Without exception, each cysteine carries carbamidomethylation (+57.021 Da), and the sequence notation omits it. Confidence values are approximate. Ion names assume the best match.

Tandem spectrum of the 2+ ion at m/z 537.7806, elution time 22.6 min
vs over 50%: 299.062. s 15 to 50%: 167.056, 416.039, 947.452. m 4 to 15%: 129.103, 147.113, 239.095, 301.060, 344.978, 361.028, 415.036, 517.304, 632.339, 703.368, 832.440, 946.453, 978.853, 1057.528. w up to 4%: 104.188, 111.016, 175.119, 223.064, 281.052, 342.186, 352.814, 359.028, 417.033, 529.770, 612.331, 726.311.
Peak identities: 175.119 is y(1)+ +R, 517.304 is y(4)+ +QTI, 632.339 is y(5)+ +D, 703.368 is y(6)+ +A, 946.453 is y(8)+ +DQ
Rank 1: KDQADQTIR (90%)
Modifications: none | Matched intensity: 9% | From protein: Laminin subunit beta-1 (LanB1, P11046) | Organism: Drosophila melanogaster

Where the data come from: Sample from Drosophila melanogaster. Sample conditions: strain: w1118; material: sperm from seminal vesicles; time: 7 days old; medium: cornmeal medium. Proteolysis: trypsin. Instrument: Q Exactive.